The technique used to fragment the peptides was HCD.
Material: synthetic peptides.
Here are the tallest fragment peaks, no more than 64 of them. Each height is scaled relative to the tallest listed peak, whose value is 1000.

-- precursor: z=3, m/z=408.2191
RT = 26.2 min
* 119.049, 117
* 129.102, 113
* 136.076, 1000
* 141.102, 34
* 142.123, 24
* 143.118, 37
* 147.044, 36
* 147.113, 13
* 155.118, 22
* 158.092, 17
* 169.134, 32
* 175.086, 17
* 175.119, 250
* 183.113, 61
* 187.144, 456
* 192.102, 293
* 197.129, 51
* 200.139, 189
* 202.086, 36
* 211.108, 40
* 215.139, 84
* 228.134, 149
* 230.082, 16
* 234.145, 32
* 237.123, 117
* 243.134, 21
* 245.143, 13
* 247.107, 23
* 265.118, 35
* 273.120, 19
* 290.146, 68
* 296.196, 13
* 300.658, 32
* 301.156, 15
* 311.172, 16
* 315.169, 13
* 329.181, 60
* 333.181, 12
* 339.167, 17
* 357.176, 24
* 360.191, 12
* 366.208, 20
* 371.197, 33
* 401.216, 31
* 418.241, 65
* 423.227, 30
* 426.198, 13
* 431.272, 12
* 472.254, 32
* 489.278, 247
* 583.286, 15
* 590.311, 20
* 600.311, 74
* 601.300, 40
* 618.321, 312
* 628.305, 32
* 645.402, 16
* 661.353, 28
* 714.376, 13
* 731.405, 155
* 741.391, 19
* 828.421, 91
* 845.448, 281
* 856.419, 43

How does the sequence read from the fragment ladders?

The precursor's neutral mass is 1221.635 Da, given m/z 408.2191 and charge 3+.

From the C-terminus, the y series, with water plus one proton (19.018) as its origin:
y1 175.119: +156.101 = R
y2 290.146: +115.027 = D
y3 418.241: +128.095 = K
y4 489.278: +71.037 = A
y5 618.321: +129.043 = E
y6 731.405: +113.084 = L/I
y7 845.448: +114.043 = N
The whole peptide (MH+) lies 377.19 above the last y ion, matching a gap (residues unknown)

Putting the steps together: [377.19 Da]NLEAKDR. This is not a full sequence. L is written for L/I.

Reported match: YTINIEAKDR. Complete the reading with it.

377.19 = YTI (calculated 377.195)
Calculated mass 1221.635 Da; observed 1221.635 Da.

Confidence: high
Peak identities: 175.119 y1; 290.146 y2; 418.241 y3; 489.278 y4; 245.143 y4++; 618.321 y5; 731.405 y6; 366.208 y6++; 845.448 y7; 423.227 y7++; 265.118 b2; 158.092 y1-NH3; 273.120 y2-NH3; 401.216 y3-NH3; 472.254 y4-NH3; 600.311 y5-H2O; 601.300 y5-NH3; 300.658 y5-H2O++; 714.376 y6-NH3; 828.421 y7-NH3; 247.107 b2-H2O; 360.191 b3-H2O; 237.123 a2; 187.144 internal-TI-CO; 197.129 internal-TI-H2O; 200.139 internal-AK; 215.139 internal-TI; 228.134 internal-IN; 243.134 internal-IE; 311.172 internal-TIN-H2O; 315.169 internal-AKD; 329.181 internal-TIN; 339.167 internal-NIE-H2O; 357.176 internal-NIE; 136.076 immonium Y